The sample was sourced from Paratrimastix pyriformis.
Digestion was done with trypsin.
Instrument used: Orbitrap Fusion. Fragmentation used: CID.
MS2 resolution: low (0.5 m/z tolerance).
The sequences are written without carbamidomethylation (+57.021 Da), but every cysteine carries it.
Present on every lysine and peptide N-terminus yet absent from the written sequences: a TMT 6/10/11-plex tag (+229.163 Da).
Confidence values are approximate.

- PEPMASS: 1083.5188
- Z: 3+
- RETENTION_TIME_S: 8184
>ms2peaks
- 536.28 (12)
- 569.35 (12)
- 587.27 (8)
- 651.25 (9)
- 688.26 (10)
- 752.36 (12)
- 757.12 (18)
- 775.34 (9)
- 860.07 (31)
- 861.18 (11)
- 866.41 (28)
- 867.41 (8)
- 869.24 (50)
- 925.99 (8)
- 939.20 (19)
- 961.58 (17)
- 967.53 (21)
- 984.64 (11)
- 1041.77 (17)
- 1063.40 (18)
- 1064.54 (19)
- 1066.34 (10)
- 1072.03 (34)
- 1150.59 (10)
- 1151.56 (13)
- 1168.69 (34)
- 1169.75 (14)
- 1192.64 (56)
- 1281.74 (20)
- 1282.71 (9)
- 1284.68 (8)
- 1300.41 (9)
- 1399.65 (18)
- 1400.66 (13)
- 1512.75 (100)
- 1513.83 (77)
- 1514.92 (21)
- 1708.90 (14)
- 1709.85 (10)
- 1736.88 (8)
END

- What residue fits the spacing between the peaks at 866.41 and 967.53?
  It works out to 101.12, which fits threonine (T) (residue mass 101.05).

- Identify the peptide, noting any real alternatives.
  GQTATSWCYDLPVCVLSNTNTDCK
Conf.: 0.99

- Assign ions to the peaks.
  536.28 is y2, 651.25 is y3, 752.36 is y4, 866.41 is y5, 967.53 is y6, 1168.69 is y8, 1281.74 is y9, 1736.88 is y13, 869.24 is y13^2, 587.27 is b4, 688.26 is b5, 775.34 is b6, 961.58 is b7, 1284.68 is b9, 1399.65 is b10, 1512.75 is b11, 757.12 is b11^2, 1708.90 is b13, 984.64 is b15^2, 1150.59 is y8-H2O, 1151.56 is y8-NH3, 860.07 is y13-H2O^2, 569.35 is b4-H2O, 1064.54 is y16^2 or y7-NH3, 867.41 is y5 isotope, 1169.75 is y8 isotope, 1282.71 is y9 isotope, 1400.66 is b10 isotope, 1513.83 is b11 isotope, 1709.85 is b13 isotope

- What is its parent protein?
  Tenascin (PAPYR_951, A0ABQ8UT77), residues 708 to 731.